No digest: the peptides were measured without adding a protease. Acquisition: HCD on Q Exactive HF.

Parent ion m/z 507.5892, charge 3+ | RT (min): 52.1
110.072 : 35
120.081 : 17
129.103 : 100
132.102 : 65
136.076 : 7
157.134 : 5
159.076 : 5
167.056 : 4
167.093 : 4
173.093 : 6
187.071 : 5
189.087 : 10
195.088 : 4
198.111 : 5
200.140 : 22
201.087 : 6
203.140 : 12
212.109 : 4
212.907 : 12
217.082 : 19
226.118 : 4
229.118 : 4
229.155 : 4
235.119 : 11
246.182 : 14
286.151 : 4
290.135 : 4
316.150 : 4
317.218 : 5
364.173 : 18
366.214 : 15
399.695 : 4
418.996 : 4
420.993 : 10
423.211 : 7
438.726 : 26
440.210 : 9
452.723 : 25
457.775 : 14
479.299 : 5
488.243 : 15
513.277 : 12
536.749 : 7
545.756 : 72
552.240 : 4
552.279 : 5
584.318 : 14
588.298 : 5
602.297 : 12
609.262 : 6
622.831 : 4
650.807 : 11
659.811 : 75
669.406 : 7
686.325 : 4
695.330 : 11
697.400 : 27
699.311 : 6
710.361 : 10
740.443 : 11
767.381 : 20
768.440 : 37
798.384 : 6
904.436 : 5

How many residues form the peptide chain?
14 residues in total.

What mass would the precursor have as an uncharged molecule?
1519.746 Da. Working: subtract the proton mass 1.00728 from the m/z, then multiply by 3.

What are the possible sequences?
REHSSLGHADLDAL
ID confidence: confident, 99%

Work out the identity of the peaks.
110.072 (imm. H); 132.102 (y1); 159.076 (int. AD-28); 167.093 (int. GH-28); 187.071 (int. AD); 195.088 (int. GH); 203.140 (y2); 212.109 (b3^2); 229.118 (int. DL); 286.151 (b2); 290.135 (b5-18^2); 423.211 (b3); 452.723 (b8^2); 488.243 (b9^2); 536.749 (b10-18^2); 545.756 (b10^2); 602.297 (b11^2); 650.807 (b12-18^2); 659.811 (b12^2); 686.325 (b13-18^2); 695.330 (b13^2); 710.361 (b6); 767.381 (b7); 904.436 (b8)

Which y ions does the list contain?
y1 and y2.

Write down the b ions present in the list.
b2, b3, b6, b7, b8, b9, b10, b11, b12 and b13.

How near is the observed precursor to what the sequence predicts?
Calculated m/z 507.5866 implies an error of +5.2 ppm.